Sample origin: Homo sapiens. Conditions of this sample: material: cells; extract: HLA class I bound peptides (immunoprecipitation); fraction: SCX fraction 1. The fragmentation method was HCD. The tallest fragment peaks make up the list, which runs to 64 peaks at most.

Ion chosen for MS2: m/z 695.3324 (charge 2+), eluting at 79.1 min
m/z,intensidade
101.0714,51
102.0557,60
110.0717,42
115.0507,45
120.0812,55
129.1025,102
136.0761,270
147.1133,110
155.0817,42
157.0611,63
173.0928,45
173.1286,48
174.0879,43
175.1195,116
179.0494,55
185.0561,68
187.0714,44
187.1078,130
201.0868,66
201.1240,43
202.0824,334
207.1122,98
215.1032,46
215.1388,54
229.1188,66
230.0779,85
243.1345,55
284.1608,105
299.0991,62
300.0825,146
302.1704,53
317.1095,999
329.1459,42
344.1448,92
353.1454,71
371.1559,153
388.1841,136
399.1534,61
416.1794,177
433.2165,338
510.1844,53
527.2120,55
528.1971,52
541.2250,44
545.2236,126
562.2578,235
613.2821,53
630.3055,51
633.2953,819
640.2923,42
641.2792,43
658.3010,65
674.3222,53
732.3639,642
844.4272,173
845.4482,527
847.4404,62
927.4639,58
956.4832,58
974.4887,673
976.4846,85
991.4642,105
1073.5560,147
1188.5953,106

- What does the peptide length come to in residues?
  Its length is 13 residues.

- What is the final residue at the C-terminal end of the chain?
  That is arginine (R).

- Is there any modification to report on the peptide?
  None to report.

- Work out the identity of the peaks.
  102.0557 = imm. E, 173.0928 = internal AE-CO, 174.0879 = a2, 175.1195 = y1, 185.0561 = b2-NH3, 187.0714 = internal EG, 187.1078 = internal DV-CO, 201.0868 = internal AE, 201.1240 = internal VE-CO, 202.0824 = b2, 215.1032 = internal DV, 215.1388 = internal EL-CO, 229.1188 = internal VE, 230.0779 = internal ND, 243.1345 = internal EL, 299.0991 = b3-H2O, 300.0825 = b3-NH3, 317.1095 = b3, 329.1459 = internal NDV, 344.1448 = internal DVE, 388.1841 = a4, 399.1534 = b4-NH3, 416.1794 = b4, 433.2165 = y4, 527.2120 = b5-H2O, 528.1971 = b5-NH3, 545.2236 = b5, 562.2578 = y5, 630.3055 = a6, 633.2953 = y6, 640.2923 = b6-H2O, 641.2792 = b6-NH3, 658.3010 = b6, 732.3639 = y7, 845.4482 = y8, 956.4832 = y9-H2O, 974.4887 = y9, 1073.5560 = y10, 1188.5953 = y11

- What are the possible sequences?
  1. SNDVELVAEGNSR: confident, 99%

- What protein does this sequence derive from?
  Collagen alpha-2(I) chain (COL1A2, P08123), residues 1295 to 1307.